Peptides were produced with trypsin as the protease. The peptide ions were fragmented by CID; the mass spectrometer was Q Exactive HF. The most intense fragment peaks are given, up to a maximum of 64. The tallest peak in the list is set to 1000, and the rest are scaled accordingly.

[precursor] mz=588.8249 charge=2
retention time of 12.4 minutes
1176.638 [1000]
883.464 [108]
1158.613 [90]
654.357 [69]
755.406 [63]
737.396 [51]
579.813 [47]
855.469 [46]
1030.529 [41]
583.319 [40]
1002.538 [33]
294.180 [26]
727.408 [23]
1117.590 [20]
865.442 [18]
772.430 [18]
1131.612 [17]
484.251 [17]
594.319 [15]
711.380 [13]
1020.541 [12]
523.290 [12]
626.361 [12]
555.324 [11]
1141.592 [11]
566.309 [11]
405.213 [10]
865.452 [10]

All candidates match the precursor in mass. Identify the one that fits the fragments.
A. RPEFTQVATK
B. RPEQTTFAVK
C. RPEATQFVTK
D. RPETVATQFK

Best fit: D
The b and y ion matches total 2 for A, 2 for B, 2 for C and 10 for D.

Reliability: 0.99
Peak annotations: 294.18 (y2+) | 405.21 (y3-NH3+) | 484.25 (b4+) | 523.29 (y4+) | 555.32 (a5+) | 579.81 (parent-H2O++) | 583.32 (b5+) | 594.32 (y5+) | 626.36 (a6+) | 654.36 (b6+) | 727.41 (a7+) | 737.40 (b7-H2O+) | 755.41 (b7+) | 855.47 (a8+) | 865.45 (b8-H2O+) | 883.46 (b8+) | 1002.54 (y9-H2O+) | 1020.54 (y9+) | 1030.53 (b9+) | 1176.64 (parent+)